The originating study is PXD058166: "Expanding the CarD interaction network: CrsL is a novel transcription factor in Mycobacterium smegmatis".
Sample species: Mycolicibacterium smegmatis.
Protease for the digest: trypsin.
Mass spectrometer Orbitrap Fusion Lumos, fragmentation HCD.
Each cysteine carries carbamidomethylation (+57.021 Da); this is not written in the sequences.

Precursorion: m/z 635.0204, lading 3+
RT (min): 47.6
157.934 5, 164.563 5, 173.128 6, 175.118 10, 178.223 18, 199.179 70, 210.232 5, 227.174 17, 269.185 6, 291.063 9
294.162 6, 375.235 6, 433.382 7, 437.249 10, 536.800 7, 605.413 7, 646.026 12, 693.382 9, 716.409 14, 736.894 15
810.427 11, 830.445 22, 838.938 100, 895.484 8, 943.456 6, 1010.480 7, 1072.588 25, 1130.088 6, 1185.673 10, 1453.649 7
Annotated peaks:
175.118  y1 +R
375.235  y3 +VT
716.409  y6 +PMI
830.445  y7 +N
1072.588  y10 +GGK
536.800  y10^2
1185.673  y11 +L
693.382  y13^2 +AE
736.894  y14^2 +S
810.427  y15^2 +F
838.938  y16^2 +G
895.484  y17^2 +I
227.174  b2 +LI
199.179  a2
Peptide call: LIGFSAELGGKNPMIVTR (0.99)
Modified residues: none; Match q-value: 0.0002; Source protein: Putative succinate-semialdehyde dehydrogenase [NADP(+)] (gabD2, A0R4Q0); Position in protein: 248-265; Organism: Mycolicibacterium smegmatis